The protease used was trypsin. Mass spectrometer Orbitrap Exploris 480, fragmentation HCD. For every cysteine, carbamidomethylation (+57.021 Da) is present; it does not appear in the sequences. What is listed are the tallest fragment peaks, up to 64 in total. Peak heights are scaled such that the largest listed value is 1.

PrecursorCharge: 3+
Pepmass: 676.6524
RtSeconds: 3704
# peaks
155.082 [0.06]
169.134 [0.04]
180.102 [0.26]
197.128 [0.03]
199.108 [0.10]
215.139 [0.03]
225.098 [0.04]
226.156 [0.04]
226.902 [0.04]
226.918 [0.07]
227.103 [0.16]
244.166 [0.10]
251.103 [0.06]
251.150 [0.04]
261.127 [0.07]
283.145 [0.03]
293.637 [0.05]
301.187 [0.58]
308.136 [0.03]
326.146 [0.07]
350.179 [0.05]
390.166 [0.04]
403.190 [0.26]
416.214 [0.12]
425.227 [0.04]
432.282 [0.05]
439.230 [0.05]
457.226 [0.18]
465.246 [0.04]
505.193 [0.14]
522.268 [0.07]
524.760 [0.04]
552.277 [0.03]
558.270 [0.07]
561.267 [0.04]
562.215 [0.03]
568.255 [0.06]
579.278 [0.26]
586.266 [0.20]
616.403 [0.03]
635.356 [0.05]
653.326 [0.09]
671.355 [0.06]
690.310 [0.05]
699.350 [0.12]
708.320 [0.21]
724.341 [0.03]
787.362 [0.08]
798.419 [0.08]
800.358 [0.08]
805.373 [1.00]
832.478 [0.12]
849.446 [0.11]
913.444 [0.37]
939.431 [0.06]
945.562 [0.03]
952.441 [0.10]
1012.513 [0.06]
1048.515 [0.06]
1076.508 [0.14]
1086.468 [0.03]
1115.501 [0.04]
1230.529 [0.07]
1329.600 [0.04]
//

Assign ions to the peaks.
244.17 (y2); 301.19 (y3); 416.21 (y4); 579.28 (y5); 708.32 (y6); 805.37 (y7); 403.19 (y7^2); 952.44 (y8); 1115.50 (y9); 1230.53 (y10); 1329.60 (y11); 261.13 (b2); 586.27 (b5); 293.64 (b5^2); 699.35 (b6); 350.18 (b6^2); 798.42 (b7); 913.44 (b8); 457.23 (b8^2); 1076.51 (b9); 226.16 (y2-H2O); 561.27 (y5-H2O); 690.31 (y6-H2O); 787.36 (y7-H2O); 197.13 (b2-CH4SO); 522.27 (b5-CH4SO); 568.26 (b5-H2O); 635.36 (b6-CH4SO); 849.45 (b8-CH4SO); 1012.51 (b9-CH4SO); 558.27 (a5); 671.36 (a6); 1048.52 (a9); 155.08 (internal-GP); 199.11 (internal-PE-CO); 225.10 (internal-SH); 227.10 (internal-PE); 251.15 (internal-HL); 308.14 (internal-TSH-H2O); 326.15 (internal-TSH); 390.17 (internal-PEY); 439.23 (internal-TSHL); 465.25 (internal-HLVD); 505.19 (internal-PEYD); 562.22 (internal-PEYDG)

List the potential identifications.
IM[+15.9949]TSHLVDYFPEYDGPK
Posterior probability: 99%

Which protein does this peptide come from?
Guanine nucleotide-binding protein subunit alpha (Q8MUI9), residues 278 to 294 (other genes whose proteins hold it: 2).

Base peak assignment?
The signal at m/z 805.373 is annotated y7: the last 7 residues (PEYDGPK), charge 1+.

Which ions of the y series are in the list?
y2, y3, y4, y5, y6, y7, y8, y9, y10 and y11.